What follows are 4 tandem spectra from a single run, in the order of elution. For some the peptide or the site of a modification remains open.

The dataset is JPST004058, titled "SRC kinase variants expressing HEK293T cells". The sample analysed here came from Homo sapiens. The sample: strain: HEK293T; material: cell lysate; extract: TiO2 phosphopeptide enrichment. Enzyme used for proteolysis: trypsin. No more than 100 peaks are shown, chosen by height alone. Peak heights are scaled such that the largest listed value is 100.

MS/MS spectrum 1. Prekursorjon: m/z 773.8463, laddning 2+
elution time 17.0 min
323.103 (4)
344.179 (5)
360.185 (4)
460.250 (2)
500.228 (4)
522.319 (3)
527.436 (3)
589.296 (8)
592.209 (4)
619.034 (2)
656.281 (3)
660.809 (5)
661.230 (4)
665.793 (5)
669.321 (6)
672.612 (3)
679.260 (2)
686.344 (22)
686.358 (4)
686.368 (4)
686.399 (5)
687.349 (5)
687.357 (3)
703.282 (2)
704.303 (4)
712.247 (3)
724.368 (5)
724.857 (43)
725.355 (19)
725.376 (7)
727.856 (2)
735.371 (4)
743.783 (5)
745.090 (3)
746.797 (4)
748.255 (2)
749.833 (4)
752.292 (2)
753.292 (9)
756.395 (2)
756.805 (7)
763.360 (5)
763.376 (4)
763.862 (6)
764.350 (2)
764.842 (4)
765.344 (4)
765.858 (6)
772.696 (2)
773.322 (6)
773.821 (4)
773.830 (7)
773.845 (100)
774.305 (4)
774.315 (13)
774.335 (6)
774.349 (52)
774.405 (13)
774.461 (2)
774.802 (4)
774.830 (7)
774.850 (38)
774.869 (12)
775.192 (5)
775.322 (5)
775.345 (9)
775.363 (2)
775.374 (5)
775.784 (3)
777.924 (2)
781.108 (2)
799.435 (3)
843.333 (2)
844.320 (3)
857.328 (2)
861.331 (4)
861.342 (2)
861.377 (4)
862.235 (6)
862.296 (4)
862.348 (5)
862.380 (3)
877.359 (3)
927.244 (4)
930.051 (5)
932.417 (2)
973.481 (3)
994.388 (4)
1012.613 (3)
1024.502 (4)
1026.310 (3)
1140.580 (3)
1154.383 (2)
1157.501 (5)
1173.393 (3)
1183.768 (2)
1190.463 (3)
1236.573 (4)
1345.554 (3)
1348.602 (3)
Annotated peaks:
589.30 y6
686.34 y7 +P
799.44 y8 +L
973.48 y10 +SS
661.23 b5
748.26 b6 +S
861.34 b7 +L
669.32 y7-NH3
660.81 y13-H3PO4^2
763.36 b7-H3PO4
843.33 b7-H2O
844.32 b7-NH3
724.86 prec-H3PO4^2
764.84 prec-H2O^2
773.85 prec^2
725.36 prec-H3PO4^2 M+1
765.34 prec-H2O^2 M+1
Shortlist:
1) KYS(+79.97)DSSLPPSNSGK 0.65
2) KY(+79.97)SDSSLPPSNSGK 0.25
The site of the modification is ambiguous.
From protein: AT-rich interactive domain-containing protein 2 (ARID2, Q68CP9)

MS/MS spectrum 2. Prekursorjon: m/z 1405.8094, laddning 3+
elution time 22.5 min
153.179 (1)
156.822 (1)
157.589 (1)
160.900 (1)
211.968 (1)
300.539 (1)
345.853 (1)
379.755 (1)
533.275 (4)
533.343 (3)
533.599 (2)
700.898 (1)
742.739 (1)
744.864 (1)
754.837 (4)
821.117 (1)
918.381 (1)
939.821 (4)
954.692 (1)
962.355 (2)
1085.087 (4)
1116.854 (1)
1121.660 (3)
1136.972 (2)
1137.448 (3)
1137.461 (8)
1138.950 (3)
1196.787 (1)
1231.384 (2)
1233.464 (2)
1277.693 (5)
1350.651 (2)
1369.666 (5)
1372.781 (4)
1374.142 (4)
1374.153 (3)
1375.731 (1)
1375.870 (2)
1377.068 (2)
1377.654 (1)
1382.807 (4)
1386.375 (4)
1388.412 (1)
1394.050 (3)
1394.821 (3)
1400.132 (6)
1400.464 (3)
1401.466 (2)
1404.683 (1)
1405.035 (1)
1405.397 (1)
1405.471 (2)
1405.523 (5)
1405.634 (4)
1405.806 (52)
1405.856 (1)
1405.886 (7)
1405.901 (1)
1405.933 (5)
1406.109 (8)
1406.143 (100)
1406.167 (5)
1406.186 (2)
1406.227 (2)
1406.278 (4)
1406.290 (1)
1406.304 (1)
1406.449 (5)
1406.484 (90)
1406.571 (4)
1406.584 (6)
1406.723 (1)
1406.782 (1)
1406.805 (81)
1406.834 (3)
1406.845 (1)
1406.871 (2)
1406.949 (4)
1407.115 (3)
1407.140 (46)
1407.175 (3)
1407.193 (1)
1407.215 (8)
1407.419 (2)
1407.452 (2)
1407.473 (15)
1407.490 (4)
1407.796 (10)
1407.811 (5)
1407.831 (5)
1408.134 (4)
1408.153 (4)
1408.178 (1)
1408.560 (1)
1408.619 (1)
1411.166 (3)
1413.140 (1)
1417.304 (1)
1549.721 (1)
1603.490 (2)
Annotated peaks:
533.28 y5
962.36 b8
1603.49 b13
1233.46 y21-H2O^2
939.82 b16-H3PO4^2
1400.13 prec-NH3^3
1405.81 prec^3
1400.46 prec-NH3^3 M+1
Shortlist:
1) KEDSDEEEDDDS(+79.97)EEDEEDDEDEDEDEDEIEPAAM(+15.99)K 0.45
2) KEDS(+79.97)DEEEDDDSEEDEEDDEDEDEDEDEIEPAAM(+15.99)K 0.10
The site of the modification is ambiguous.

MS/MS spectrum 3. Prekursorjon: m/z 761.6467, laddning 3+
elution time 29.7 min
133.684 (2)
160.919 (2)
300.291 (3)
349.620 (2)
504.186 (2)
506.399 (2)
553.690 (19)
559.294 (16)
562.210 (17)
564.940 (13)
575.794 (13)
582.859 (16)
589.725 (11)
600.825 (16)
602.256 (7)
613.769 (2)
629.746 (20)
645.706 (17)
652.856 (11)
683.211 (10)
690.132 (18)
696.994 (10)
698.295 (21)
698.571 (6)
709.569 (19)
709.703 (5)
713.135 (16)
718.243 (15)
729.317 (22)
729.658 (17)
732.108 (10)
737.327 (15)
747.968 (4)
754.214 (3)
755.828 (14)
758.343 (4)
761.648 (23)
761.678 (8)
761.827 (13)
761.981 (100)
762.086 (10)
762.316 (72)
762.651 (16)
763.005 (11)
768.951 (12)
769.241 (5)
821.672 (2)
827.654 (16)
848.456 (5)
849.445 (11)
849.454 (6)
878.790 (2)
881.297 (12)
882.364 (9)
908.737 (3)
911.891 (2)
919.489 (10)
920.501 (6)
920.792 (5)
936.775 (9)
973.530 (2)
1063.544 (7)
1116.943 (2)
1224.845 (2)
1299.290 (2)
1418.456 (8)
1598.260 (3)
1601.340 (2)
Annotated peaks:
848.46 y7
919.49 y8 +A
1063.54 y10 +SG
575.79 y11^2 +S
718.24 b14^2
881.30 b8-H3PO4
645.71 b12-NH3^2
1418.46 b14-NH3
761.65 prec^3
Shortlist:
1) S(+79.97)KSQDADS(+79.97)PGSSGAPENLTFK 0.55
2) SKS(+79.97)QDADS(+79.97)PGSSGAPENLTFK 0.20
3) S(+79.97)KS(+79.97)QDADSPGSSGAPENLTFK 0.15
The site of the modification is ambiguous.
From protein: Afadin (AFDN, P55196)

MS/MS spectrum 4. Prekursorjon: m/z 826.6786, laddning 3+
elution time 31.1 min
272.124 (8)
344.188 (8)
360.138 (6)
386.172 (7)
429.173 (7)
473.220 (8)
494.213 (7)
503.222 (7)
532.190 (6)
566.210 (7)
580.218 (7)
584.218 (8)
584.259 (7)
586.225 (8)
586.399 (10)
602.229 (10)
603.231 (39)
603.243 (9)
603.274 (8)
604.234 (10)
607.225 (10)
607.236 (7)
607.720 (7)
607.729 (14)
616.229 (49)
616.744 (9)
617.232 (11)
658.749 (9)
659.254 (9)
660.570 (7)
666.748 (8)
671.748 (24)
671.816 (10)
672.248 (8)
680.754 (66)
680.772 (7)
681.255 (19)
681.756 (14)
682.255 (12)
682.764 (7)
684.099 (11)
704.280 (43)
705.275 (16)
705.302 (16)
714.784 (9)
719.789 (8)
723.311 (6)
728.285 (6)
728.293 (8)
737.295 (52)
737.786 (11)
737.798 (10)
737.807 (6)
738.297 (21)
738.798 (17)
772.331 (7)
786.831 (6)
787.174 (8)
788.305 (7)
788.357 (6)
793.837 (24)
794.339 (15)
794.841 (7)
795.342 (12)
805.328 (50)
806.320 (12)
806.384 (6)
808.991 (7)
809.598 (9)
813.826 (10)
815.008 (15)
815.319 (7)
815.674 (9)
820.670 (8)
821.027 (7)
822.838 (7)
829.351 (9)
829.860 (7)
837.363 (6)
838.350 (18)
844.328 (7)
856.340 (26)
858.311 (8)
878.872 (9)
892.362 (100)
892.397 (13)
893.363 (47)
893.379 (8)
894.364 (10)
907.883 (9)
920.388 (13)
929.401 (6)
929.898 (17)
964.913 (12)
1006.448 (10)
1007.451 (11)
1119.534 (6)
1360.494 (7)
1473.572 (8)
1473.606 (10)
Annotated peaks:
532.19 y3 +NY(+79.97)R
603.23 y4 +A
704.28 y5 +T
805.33 y6 +T
892.36 y7 +S
503.22 y8^2 +I
272.12 b3 +DGV
386.17 b4 +N
616.23 b10^2
1360.49 b11 +E
680.75 b11^2
1473.57 b12 +L
737.30 b12^2
793.84 b13^2 +I
837.36 b14^2 +S
788.31 y6-NH3
494.21 y8-H2O^2
607.23 b10-H2O^2
607.73 b10-NH3^2
671.75 b11-H2O^2
728.29 b12-H2O^2
878.87 b15-H2O^2
929.40 b16-H2O^2
929.90 b16-NH3^2
964.91 b17-H2O^2
820.67 prec-H2O^3
604.23 y4 M+1
672.25 b11-H2O^2 M+1
681.26 b11^2 M+1
681.76 b11^2 M+2
682.26 b11^2 M+3
737.80 b12^2 M+1
794.34 b13^2 M+1
794.84 b13^2 M+2
795.34 b13^2 M+3
893.36 y7 M+1
894.36 y7 M+2
Shortlist:
1) DGVNKDY(+79.97)EETELISTTANY(+79.97)R 0.99
From protein: Protein Red (IK, Q13123)